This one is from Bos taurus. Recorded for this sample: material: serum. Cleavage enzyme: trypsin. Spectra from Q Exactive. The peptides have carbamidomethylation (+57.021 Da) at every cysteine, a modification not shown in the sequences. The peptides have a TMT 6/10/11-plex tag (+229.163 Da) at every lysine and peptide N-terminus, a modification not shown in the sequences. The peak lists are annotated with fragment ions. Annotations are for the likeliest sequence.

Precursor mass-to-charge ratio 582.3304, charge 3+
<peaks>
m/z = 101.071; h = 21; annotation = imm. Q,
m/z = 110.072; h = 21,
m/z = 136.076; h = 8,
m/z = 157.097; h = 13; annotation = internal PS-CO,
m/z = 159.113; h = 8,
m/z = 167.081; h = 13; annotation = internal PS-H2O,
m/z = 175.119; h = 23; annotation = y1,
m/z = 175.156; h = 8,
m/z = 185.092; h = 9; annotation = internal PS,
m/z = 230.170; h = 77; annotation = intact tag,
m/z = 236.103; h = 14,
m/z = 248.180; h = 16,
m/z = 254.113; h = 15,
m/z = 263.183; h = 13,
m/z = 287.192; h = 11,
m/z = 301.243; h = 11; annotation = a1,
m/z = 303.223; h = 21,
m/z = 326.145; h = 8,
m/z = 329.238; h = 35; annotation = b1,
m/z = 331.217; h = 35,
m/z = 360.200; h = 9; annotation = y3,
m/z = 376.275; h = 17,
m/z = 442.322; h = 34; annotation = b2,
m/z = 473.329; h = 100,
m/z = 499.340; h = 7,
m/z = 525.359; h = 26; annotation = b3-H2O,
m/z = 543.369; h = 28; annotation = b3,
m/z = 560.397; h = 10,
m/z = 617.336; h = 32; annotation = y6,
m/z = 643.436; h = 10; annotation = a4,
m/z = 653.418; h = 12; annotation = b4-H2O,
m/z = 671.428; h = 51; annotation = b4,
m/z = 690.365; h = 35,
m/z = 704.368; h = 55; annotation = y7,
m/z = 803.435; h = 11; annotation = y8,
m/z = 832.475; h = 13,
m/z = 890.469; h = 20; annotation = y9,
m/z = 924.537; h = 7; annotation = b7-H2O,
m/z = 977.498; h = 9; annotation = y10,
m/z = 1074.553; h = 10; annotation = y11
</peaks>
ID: VLTQPSSVSGSLGQR
Confidence: 99%
Modified residues: only the fixed ones | Molecular formula: C71[13C]4H130N21[15N]O25 | Calculated monoisotopic mass: 1743.9682 Da | Matched intensity: 59% | Measured neutral mass: 1743.969 Da | Order taken from the database: G10-L12, G13-Q14